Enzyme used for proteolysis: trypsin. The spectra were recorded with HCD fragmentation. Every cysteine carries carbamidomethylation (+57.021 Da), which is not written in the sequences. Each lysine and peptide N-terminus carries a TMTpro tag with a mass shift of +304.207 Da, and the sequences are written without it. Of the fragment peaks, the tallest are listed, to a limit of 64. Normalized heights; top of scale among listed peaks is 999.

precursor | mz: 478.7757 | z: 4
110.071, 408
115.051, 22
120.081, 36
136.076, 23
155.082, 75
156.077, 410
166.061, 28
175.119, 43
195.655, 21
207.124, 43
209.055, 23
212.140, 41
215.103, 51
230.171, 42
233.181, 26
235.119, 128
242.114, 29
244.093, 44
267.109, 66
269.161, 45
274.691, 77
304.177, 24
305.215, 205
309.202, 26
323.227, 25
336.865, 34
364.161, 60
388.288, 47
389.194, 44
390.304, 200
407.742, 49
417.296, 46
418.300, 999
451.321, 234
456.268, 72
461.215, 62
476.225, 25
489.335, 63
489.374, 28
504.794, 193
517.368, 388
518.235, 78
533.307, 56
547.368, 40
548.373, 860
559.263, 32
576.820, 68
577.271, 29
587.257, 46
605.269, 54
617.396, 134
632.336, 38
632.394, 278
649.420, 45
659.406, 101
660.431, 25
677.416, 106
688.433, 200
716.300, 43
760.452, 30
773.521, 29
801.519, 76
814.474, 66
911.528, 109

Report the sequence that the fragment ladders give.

With a charge of 4+, the precursor at m/z 478.7757 amounts to 1911.074 Da as a neutral molecule.

y ladder (C-terminus first), start = water + proton (19.018):
y1 451.321: +432.303 = K(+304.21)
y2 548.373: +97.052 = P
y3 677.416: +129.043 = E
y4 814.474: +137.058 = H
y5 911.528: +97.054 = P
From the final y ion to the full peptide (MH+): 1000.55 = an unassigned stretch

b ions: N-terminus first, starting mass one proton (1.007):
b1 418.300: +417.293 = L/I with the terminal +304.21
b2 517.368: +99.068 = V
b3 632.394: +115.026 = D
b4 760.452: +128.058 = Q

b 760.452 plus y 911.528 differs from the neutral mass plus two protons by 241.11 = an unassigned stretch

What the steps support is LVDQ<gap 241.11>PHEPK; they leave the rest open. Any L could be I.

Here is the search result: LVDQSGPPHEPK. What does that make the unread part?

- SGP: calculated 241.106, observed 241.11
Its calculated mass is 1911.071 Da, and the precursor gives 1911.074.

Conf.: 99%
Fragment assignments:
m/z 418.300: b1
m/z 548.373: y2
m/z 110.071: imm H
m/z 517.368: b2
m/z 632.394: b3
m/z 451.321: y1
m/z 305.215: whole tag
m/z 390.304: a1
m/z 504.794: y6^2
m/z 235.119: int(PH)
m/z 911.528: y5
m/z 677.416: y3
m/z 659.406: y3-H2O
m/z 274.691: y2^2
m/z 155.082: int(GP)
m/z 456.268: y5^2
m/z 576.820: y8^2
m/z 267.109: int(HE)
m/z 814.474: y4
m/z 461.215: int(PPHE)
m/z 364.161: int(PHE)
m/z 533.307: y7^2
m/z 215.103: int(VD)
m/z 407.742: y4^2
m/z 389.194: int(GPPH)
m/z 244.093: int(DQ)
m/z 207.124: int(PH-CO)
m/z 632.336: y9-NH3^2
m/z 336.865: y6^3
m/z 760.452: b4
m/z 242.114: int(SGP)
m/z 489.374: a2